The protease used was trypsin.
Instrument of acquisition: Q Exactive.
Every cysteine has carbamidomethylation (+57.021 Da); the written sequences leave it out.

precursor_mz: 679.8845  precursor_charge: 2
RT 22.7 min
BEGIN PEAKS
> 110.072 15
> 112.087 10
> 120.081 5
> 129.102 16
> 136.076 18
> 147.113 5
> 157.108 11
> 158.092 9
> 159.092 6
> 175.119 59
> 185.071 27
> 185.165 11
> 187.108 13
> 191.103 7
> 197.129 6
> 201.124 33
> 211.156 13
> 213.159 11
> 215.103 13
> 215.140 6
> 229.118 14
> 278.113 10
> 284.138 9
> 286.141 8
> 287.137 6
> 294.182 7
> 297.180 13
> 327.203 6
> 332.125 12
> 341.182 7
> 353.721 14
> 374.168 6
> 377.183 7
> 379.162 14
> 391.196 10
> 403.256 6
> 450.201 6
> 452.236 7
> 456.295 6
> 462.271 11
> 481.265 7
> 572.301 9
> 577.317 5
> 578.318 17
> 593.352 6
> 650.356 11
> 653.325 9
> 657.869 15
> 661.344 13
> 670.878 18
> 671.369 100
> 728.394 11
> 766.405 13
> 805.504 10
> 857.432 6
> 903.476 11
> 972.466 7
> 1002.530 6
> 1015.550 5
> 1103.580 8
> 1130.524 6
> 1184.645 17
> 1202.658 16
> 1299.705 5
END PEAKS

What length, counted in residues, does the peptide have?
Length: 11 residues.

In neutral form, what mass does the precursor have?
1357.754 Da, found by subtracting 1.00728 from the m/z and multiplying the difference by 2.

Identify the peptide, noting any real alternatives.
RVTVHLVYSER
Certainty: almost certain

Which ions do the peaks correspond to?
* 110.072 = imm. H
* 112.087 = imm. R-NH3
* 136.076 = imm. Y
* 157.108 = y(1)-H2O+
* 158.092 = y(1)-NH3+
* 175.119 = y(1)+
* 185.165 = internal LV-CO
* 201.124 = internal VT
* 213.159 = internal LV
* 287.137 = y(2)-NH3+
* 297.180 = b(5)++
* 353.721 = b(6)++
* 374.168 = y(3)-NH3+
* 391.196 = y(3)+
* 403.256 = b(7)++
* 452.236 = y(7)++
* 456.295 = b(4)+
* 593.352 = b(5)+
* 653.325 = y(5)+
* 670.878 = precursor-H2O++
* 671.369 = precursor-NH3++
* 766.405 = y(6)+
* 805.504 = b(7)+
* 903.476 = y(7)+
* 1002.530 = y(8)+
* 1103.580 = y(9)+
* 1184.645 = b(10)+
* 1202.658 = y(10)+

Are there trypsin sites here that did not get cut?
The count is 1, after R1.

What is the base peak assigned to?
The ion precursor-NH3++ accounts for m/z 671.369: the whole peptide after loss of ammonia.